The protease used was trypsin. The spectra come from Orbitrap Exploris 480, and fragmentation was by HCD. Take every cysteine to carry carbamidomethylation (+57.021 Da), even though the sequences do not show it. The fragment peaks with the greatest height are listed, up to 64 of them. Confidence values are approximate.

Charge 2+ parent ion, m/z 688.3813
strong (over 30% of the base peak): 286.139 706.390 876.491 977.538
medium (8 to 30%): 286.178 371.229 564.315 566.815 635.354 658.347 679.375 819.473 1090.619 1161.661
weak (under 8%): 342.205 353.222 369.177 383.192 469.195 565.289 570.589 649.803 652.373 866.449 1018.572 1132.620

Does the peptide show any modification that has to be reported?
No, there is none to report.

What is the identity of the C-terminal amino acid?
Arginine, written R.

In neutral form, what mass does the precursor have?
M = (m/z − 1.00728) × 2 = 1374.748 Da.

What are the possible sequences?
VDALTGLAAFLER (99%)

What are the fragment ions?
- 977.54: y9
- 876.49: y8
- 286.14: b3
- 706.39: y6
- 635.35: y5
- 819.47: y7
- 1090.62: y10
- 564.32: y4
- 286.18: int(ALT)
- 679.38: p-H2O++
- 1161.66: y11
- 652.37: b7-H2O

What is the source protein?
Uncharacterized protein (MXAN_1120, Q1DD93), residues 62 to 74.

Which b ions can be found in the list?
b3.

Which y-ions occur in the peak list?
y4, y5, y6, y7, y8, y9, y10 and y11.